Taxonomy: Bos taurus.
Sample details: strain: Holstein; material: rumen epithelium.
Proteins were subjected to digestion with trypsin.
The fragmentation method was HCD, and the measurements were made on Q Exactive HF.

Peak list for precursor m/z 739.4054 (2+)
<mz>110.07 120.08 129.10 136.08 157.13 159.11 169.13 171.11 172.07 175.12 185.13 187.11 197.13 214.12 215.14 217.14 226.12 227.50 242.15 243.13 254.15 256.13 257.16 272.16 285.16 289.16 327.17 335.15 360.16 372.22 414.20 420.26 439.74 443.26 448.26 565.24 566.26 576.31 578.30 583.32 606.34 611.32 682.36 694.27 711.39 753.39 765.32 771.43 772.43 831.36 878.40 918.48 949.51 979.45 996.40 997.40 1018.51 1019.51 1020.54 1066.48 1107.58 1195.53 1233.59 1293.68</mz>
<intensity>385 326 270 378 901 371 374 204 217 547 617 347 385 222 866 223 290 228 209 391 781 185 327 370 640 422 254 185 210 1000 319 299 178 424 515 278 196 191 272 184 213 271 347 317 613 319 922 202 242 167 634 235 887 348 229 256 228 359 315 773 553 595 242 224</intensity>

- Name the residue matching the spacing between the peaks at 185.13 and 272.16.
  Gap: 87.03 | Match: serine (S) | Residue mass: 87.03

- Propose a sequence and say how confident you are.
  AISVSAPVFYAPQK
ID confidence: almost certain, 99%

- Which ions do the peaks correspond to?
  y_3 at 372.22, y_4 at 443.26, y_6 at 753.39, y_8 at 949.51, y_10 at 1107.58, y_12 at 1293.68, b_2 at 185.13, b_3 at 272.16, y_1-H2O at 129.10, y_2-H2O at 257.16, b_3-H2O at 254.15, a_2 at 157.13, internal SAP at 256.13, internal PVFYA at 578.30, imm(F) at 120.08, imm(Y) at 136.08

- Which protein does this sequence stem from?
  Zyxin (ZYX, F6PUM3), residues 62 to 75.

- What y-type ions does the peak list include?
  y3, y4, y6, y8, y10 and y12.